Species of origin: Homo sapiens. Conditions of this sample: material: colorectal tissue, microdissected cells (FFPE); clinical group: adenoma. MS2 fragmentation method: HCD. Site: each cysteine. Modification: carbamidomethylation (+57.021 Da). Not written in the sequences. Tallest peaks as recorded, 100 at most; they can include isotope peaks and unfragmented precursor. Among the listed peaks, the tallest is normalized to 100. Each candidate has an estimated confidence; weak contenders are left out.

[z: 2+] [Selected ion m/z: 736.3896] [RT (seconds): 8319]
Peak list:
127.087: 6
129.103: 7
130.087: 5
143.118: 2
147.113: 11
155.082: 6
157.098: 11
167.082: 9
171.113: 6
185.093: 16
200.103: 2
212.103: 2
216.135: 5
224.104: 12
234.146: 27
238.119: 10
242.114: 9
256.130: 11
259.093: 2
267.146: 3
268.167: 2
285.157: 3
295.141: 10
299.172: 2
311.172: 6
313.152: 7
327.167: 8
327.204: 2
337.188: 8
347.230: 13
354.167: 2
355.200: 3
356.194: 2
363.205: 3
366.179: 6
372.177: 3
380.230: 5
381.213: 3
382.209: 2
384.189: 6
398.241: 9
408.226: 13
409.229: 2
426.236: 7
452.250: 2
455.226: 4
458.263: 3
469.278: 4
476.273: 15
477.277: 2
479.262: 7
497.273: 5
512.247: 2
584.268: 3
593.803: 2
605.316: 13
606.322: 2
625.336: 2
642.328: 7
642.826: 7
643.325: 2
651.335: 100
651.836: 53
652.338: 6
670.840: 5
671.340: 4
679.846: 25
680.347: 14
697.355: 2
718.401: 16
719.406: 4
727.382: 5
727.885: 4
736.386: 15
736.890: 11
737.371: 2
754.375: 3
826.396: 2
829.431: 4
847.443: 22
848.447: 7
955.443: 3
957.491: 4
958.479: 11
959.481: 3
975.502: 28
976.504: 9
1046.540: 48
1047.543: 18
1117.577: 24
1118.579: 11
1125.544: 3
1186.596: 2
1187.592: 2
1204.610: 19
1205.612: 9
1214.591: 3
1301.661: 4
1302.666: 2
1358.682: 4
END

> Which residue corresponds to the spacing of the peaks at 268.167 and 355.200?
Taking the difference yields 87.033, in agreement with serine (S), residue mass 87.032.

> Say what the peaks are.
* 147.113 = y1+
* 234.146 = y2+
* 347.230 = y3+
* 476.273 = y4+
* 605.316 = y5+
* 718.401 = y6+
* 847.443 = y7+
* 975.502 = y8+
* 1046.540 = y9+
* 1117.577 = y10+
* 1204.610 = y11+
* 1301.661 = y12+
* 651.335 = y12++
* 1358.682 = y13+
* 679.846 = y13++
* 171.113 = b2+
* 268.167 = b3+
* 355.200 = b4+
* 426.236 = b5+
* 497.273 = b6+
* 625.336 = b7+
* 754.375 = b8+
* 1125.544 = b11+
* 129.103 = y1-H2O+
* 130.087 = y1-NH3+
* 216.135 = y2-H2O+
* 458.263 = y4-H2O+
* 829.431 = y7-H2O+
* 957.491 = y8-H2O+
* 958.479 = y8-NH3+
* 1186.596 = y11-H2O+
* 593.803 = y11-H2O++
* 642.328 = y12-H2O++
* 670.840 = y13-H2O++
* 337.188 = b4-H2O+
* 408.226 = b5-H2O+
* 479.262 = b6-H2O+
* 143.118 = a2+
* 327.204 = a4+
* 398.241 = a5+
* 469.278 = a6+
* 727.382 = parent-H2O++
* 736.386 = parent++
* 127.087 = int GP-CO
* 155.082 = int GP
* 157.098 = int PS-CO
* 167.082 = int PS-H2O
* 185.093 = int PS
* 200.103 = int AQ
* 224.104 = int GPS-H2O
* 238.119 = int PSA-H2O
* 242.114 = int GPS
* 256.130 = int PSA
* 259.093 = int EE
* 313.152 = int GPSA
* 327.167 = int PSAA
* 354.167 = int ELE-H2O
* 372.177 = int ELE
* 455.226 = int PSAAQ
* 584.268 = int PSAAQE
* 409.229 = b5-H2O+ 13C
* 477.277 = y4+ 13C
* 606.322 = y5+ 13C
* 642.826 = y12-H2O++ 13C
* 643.325 = y12-H2O++ 13C2
* 651.836 = y12++ 13C
* 652.338 = y12++ 13C2
* 671.340 = y13-H2O++ 13C
* 680.347 = y13++ 13C
* 719.406 = y6+ 13C
* 727.885 = parent-H2O++ 13C
* 736.890 = parent++ 13C
* 848.447 = y7+ 13C
* 959.481 = y8-NH3+ 13C
* 976.504 = y8+ 13C
* 1047.543 = y9+ 13C
* 1118.579 = y10+ 13C
* 1187.592 = y11-H2O+ 13C
* 1205.612 = y11+ 13C
* 1302.666 = y12+ 13C

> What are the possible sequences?
LGPSAAQELEELSK
Conf.: very strong, 99%

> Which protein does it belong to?
Calcium-activated chloride channel regulator 1 (CLCA1, A8K7I4), residues 437 to 450.

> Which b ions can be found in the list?
b2, b3, b4, b5, b6, b7, b8 and b11.